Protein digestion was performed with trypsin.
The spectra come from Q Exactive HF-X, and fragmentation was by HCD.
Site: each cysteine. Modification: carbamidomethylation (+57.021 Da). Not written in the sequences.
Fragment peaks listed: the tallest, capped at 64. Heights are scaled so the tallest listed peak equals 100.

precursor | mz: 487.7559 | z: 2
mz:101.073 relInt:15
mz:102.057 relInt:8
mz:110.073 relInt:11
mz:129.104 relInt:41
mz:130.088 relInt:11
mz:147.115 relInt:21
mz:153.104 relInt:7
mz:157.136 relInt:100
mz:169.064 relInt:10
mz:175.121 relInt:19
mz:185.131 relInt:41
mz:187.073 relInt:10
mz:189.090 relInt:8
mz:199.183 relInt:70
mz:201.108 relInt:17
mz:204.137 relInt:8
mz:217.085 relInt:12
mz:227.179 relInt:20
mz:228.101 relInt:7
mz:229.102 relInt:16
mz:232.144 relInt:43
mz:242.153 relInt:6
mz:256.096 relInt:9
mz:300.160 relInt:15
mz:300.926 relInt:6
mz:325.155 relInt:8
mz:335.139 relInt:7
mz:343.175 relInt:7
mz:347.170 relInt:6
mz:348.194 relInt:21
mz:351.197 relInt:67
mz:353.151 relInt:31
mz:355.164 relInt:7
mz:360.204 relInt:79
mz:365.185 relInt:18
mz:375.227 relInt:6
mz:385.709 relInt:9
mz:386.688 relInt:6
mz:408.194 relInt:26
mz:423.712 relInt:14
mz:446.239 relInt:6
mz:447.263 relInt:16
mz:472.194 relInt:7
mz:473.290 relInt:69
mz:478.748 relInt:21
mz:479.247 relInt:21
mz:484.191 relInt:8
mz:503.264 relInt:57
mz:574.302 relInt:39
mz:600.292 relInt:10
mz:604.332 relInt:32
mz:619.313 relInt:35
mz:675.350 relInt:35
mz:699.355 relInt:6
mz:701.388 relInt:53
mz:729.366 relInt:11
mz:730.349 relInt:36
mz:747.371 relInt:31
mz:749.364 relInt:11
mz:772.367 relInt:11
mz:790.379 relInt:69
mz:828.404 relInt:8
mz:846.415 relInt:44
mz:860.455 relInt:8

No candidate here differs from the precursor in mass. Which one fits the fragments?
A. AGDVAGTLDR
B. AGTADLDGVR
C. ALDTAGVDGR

The answer is ALDTAGVDGR, option C.

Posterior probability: 99%
Assigned peaks:
157.136: a2
790.379: y8
503.264: y5
232.144: y2
185.131: b2
574.302: y6
675.350: y7
479.247: precursor-NH3++
478.748: precursor-H2O++
175.121: y1
300.160: b3
772.367: y8-H2O
347.170: y3
386.688: y8-H2O++
446.239: y4